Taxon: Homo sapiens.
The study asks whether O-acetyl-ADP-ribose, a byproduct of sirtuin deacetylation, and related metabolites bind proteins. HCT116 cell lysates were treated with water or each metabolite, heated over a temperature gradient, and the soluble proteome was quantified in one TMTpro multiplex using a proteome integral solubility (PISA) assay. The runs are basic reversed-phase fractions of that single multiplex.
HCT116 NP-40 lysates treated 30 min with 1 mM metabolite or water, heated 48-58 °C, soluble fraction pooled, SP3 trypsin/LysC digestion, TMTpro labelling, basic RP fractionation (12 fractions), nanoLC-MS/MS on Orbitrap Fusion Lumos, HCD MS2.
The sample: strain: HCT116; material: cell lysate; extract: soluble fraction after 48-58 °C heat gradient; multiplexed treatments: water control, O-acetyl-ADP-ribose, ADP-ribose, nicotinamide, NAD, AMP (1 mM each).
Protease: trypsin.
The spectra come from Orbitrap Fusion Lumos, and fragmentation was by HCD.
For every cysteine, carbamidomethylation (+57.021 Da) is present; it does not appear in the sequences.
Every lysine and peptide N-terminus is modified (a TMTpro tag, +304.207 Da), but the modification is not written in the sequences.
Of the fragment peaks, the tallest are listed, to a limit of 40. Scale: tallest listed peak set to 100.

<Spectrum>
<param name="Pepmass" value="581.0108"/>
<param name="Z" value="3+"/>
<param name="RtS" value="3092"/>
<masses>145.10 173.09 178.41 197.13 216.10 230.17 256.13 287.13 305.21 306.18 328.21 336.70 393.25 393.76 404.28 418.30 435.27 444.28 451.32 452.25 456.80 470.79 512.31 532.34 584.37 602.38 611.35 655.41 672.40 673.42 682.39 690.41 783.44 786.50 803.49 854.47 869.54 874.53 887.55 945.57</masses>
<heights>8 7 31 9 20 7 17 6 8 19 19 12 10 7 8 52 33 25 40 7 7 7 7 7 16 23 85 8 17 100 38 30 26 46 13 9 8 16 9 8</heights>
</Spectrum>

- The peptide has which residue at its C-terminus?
  K = lysine.

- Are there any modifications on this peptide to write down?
  No, none to report.

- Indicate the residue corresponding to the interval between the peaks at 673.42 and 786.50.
  The interval measures 113.08 and matches leucine or isoleucine (L/I), residue mass 113.08.

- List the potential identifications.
  LPSALTATACK 99%

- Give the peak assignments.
  internal TA-CO = 145.10 | internal TA = 173.09 | internal PSA = 256.13 | tag ion = 305.21 | y2++ = 306.18 | b1 = 418.30 | y1 = 451.32 | b3-H2O = 584.37 | b3 = 602.38 | y2 = 611.35 | b4-H2O = 655.41 | b4 = 673.42 | y3 = 682.39 | y4 = 783.44 | b5 = 786.50 | y5 = 854.47 | b6-H2O = 869.54 | b6 = 887.55

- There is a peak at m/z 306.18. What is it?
  For m/z 306.18, the assignment is y2++: the last 2 residues (CK), charge 2+.